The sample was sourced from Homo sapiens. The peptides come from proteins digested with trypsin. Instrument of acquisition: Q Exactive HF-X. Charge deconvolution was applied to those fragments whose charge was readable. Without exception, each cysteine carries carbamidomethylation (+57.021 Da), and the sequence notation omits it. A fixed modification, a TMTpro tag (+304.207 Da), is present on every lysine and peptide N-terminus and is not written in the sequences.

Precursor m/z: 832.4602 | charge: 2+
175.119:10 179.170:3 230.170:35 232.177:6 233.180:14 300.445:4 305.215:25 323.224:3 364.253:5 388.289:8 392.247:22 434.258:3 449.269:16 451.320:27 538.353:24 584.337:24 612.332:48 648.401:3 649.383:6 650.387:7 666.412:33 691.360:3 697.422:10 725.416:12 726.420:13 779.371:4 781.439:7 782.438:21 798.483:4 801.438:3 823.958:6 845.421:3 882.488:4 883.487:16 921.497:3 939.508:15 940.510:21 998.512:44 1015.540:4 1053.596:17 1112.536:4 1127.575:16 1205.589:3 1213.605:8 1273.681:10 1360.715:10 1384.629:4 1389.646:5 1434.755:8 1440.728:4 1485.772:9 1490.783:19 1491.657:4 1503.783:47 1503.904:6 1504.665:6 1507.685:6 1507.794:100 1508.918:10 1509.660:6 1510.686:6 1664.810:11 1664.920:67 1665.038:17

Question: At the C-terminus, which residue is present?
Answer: Lysine, written K.

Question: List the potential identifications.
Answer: SGYLGTDQSK (0.99)

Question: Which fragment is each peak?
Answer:
305.215: tag ion
364.253: a1
392.247: b1
449.269: b2
451.320: y1
538.353: y2
584.337: a3
612.332: b3
648.401: y3-H2O
649.383: y3-NH3
666.412: y3
697.422: a4
725.416: b4
781.439: y4
782.438: b5
882.488: y5
883.487: b6
921.497: y6-H2O
939.508: y6
998.512: b7
1213.605: b9

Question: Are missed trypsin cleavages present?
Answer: Zero missed sites.

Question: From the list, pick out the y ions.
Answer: y1, y2, y3, y4, y5 and y6.

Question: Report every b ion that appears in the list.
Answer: b1, b2, b3, b4, b5, b6, b7 and b9.